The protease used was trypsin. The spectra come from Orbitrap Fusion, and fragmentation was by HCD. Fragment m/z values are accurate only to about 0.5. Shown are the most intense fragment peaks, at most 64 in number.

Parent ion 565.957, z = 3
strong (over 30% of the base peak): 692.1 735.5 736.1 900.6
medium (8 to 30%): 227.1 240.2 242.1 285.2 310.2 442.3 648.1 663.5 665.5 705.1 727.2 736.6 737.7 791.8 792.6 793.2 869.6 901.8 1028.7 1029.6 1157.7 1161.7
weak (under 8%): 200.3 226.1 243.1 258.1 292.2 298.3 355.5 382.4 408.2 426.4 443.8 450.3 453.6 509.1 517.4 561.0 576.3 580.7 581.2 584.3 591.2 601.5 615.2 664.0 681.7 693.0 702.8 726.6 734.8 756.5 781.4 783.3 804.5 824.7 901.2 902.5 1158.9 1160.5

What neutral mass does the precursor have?
1694.849 Da, where the mass equals 3 times (m/z − 1.00728).

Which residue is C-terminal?
Lysine, i.e. K.

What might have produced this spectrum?
IISGPAEKPSDQYYK (confidence 0.99)

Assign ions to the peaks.
227.1 is b2; 310.2 is y2; 450.3 is b5-H2O; 601.5 is y4; 615.2 is y10²⁺; 663.5 is y11²⁺; 692.1 is y12²⁺; 735.5 is y13²⁺; 791.8 is y14²⁺; 900.6 is y7; 1028.7 is y8; 1157.7 is y9

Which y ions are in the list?
y2, y4, y7, y8, y9, y10, y11, y12, y13 and y14.

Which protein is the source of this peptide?
Protein translocase subunit SECA1, chloroplastic (SECA1, Q9SYI0), residues 298 to 312; number of other genes with the same peptide: 4.

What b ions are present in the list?
b2.

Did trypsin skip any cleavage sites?
Count: 0.